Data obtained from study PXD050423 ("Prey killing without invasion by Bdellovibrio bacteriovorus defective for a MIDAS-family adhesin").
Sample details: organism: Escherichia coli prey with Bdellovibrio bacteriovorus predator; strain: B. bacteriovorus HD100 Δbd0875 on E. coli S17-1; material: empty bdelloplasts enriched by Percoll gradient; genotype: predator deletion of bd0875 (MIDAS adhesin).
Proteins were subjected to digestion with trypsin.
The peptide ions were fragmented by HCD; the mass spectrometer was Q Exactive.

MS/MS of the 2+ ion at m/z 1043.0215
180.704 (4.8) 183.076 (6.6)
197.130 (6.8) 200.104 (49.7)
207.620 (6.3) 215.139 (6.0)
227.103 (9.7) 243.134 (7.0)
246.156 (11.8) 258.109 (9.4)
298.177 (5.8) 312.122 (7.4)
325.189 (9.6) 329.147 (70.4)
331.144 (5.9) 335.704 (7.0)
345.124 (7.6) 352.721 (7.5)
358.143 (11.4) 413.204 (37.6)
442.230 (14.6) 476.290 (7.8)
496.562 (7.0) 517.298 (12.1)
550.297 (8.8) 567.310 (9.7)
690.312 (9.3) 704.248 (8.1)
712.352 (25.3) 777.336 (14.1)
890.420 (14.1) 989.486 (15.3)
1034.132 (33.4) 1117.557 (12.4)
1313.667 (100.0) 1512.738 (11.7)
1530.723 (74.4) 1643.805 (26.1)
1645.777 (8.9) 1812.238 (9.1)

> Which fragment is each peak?
- y2, 246.156
- y6, 690.312
- y7, 777.336
- y8, 890.420
- y9, 989.486
- y10, 1117.557
- y12, 1313.667
- y14, 1530.723
- y15, 1643.805
- b2, 200.104
- b3, 329.147
- b4, 442.230
- b2-NH3, 183.076
- b3-NH3, 312.122
- int PV, 197.130
- int EI-CO, 215.139
- int EI, 243.134
- int QE, 258.109
- int PVQ, 325.189
- int LGC[+57.0215], 331.144

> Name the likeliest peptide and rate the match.
1. AQEILGC[+57.0215]PVQVISGEEEAR 0.99

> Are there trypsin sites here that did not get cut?
The peptide contains none.

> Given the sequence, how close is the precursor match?
Computed m/z 1043.0177, giving +3.7 ppm error.

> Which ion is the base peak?
The peak at m/z 1313.667 is the ion y12, which here means the last 12 residues (PVQVISGEEEAR), charge 1+.